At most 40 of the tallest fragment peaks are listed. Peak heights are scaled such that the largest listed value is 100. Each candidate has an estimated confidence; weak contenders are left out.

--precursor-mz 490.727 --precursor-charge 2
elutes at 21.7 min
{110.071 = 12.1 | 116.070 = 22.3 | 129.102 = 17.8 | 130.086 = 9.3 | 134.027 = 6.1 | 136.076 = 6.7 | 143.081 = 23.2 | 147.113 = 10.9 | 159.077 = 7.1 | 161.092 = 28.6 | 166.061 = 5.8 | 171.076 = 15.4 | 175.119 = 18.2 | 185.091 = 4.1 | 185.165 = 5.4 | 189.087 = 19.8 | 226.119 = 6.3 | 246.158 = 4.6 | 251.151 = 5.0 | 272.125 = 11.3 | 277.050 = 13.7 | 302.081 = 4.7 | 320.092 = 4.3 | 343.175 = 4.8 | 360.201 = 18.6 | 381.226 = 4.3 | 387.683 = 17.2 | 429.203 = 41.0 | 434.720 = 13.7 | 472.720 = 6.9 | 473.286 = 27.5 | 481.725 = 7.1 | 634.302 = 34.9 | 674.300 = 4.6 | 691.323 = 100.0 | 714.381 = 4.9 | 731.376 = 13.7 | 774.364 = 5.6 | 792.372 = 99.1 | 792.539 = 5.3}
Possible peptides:
- STTGC[Carboxymethyl]LNAR: near certain
Modifications: carboxymethylation on C5
Formula: C37H65N13O16S
Theoretical neutral mass: 979.4393 Da
Backbone bonds with an ion: 7 of 8
Protein: Integrin beta-2 (Itgb2, P11835)
Position in protein: 579-587
Observed mass: 979.439 Da
Fragment assignments: y1 +R = 175.119, y2 +A = 246.158, y3 +N = 360.201, y4 +L = 473.286, y5 +C[Carboxymethyl] = 634.302, y6 +G = 691.323, y7 +T = 792.372, b2 +ST = 189.087, y3-NH3 = 343.175, y6-NH3 = 674.300, y7-H2O = 774.364, y7-H2O(2+) = 387.683, b2-H2O = 171.076, b3-H2O = 272.125, a2 = 161.092, prec-H2O(2+) = 481.725, internal TG = 159.077, internal TGC[Carboxymethyl]-H2O = 302.081, internal TGC[Carboxymethyl] = 320.092

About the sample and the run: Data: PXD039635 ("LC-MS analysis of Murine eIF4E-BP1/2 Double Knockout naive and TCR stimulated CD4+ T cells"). The sample comes from Mus musculus. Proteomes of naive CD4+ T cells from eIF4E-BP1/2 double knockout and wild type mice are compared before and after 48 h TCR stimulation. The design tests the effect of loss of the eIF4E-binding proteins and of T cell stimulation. Conditions of this sample: material: CD4+ T cells. Proteins were proteolysed with trypsin. Acquisition instrument: Orbitrap Fusion.